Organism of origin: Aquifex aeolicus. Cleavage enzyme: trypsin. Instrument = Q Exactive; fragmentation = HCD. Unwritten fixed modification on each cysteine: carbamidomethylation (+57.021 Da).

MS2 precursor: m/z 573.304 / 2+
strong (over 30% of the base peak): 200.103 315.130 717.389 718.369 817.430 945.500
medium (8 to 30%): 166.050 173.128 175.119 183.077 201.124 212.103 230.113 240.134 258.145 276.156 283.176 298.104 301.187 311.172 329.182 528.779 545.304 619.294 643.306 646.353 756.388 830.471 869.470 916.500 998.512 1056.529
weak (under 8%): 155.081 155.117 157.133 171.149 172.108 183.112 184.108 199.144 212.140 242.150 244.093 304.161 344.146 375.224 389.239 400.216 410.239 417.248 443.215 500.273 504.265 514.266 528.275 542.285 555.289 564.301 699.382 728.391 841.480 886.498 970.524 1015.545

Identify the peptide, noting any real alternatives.
1. AGTVVVDEVEK [99%]

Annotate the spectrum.
b3-H2O at 212.10, b3 at 230.11, y2-H2O at 258.15, y2 at 276.16, a4 at 301.19, b4-H2O at 311.17, b4 at 329.18, int(VDE) at 344.15, y3 at 375.22, y7-H2O++ at 400.22, b5-H2O at 410.24, int(VVDE) at 443.22, y9-H2O++ at 500.27, y4 at 504.27, y10-H2O++ at 528.78, p-H2O++ at 564.30, y5 at 619.29, y6 at 718.37, y7 at 817.43, y8 at 916.50

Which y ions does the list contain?
y2, y3, y4, y5, y6, y7 and y8.